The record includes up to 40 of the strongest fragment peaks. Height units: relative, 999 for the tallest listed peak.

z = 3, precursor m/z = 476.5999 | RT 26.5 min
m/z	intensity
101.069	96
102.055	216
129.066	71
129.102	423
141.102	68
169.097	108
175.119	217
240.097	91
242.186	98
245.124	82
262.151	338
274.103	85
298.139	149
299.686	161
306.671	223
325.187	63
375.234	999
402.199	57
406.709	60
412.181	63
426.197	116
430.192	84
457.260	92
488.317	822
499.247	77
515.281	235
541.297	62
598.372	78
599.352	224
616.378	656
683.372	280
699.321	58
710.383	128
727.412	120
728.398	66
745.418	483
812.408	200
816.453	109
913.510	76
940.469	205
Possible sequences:
1) LKSGEPAEQILSR	98%
Modifications: none
Calculated mass: 1426.7780 Da
Explained intensity: 85%
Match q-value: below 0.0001
Source protein: leucine--tRNA ligase (SMACR_08166, A0A8S8ZKG9)
Position in protein: 1043-1055
Organism: Sordaria macrospora
Measured neutral mass: 1426.778 Da
Order not shown by the fragments: L1-K2, S3-E5
Matched peaks: 175.119 (y1+); 262.151 (y2+); 375.234 (y3+); 488.317 (y4+); 616.378 (y5+); 745.418 (y6+); 816.453 (y7+); 913.510 (y8+); 457.260 (y8++); 242.186 (b2+); 515.281 (b5+); 306.671 (b6++); 683.372 (b7+); 812.408 (b8+); 406.709 (b8++); 940.469 (b9+); 245.124 (y2-NH3+); 598.372 (y5-H2O+); 599.352 (y5-NH3+); 299.686 (y5-H2O++); 727.412 (y6-H2O+); 728.398 (y6-NH3+); 141.102 (int(PA-CO)); 169.097 (int(PA)); 274.103 (int(SGE)); 298.139 (int(EPA)); 402.199 (int(KSGE)); 426.197 (int(PAEQ)); 102.055 (imm(E))

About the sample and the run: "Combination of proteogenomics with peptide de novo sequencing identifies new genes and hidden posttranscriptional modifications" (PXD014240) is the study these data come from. Material from Sordaria macrospora was analysed. Conditions of this sample: strain: R19027 (wild type); genotype: wild type; genome: PRJNA391581; material: mycelium; time: 7 days; medium: BMM liquid medium; method: trypsin digestion, pH 8. Digestion of the proteins employed trypsin.